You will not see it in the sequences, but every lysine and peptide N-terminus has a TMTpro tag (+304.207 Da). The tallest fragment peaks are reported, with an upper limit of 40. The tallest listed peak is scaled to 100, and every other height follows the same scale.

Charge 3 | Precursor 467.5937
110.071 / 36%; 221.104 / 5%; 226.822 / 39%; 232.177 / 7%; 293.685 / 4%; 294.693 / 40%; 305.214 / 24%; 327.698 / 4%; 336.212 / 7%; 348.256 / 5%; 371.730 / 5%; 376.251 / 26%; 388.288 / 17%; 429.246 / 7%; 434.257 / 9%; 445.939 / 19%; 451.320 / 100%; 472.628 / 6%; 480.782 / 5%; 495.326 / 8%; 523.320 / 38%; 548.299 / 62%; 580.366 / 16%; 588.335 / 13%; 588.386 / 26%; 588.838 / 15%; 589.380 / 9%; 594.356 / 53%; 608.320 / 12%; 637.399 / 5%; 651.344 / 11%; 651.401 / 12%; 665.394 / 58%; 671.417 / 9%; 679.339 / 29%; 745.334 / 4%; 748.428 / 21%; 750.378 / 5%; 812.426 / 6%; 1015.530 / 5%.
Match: ENMAAEK (99%)
Modified residues: only the fixed ones
Calculated monoisotopic mass: 1399.7626 Da
Share of listed intensity explained: 34%
What each peak is: 305.214 intact tag, 434.257 b1, 451.320 y1, 548.299 b2, 580.366 y2, 651.344 a3, 651.401 y3, 679.339 b3, 750.378 b4

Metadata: Cleavage enzyme: trypsin. MS instrument: Orbitrap Fusion Lumos.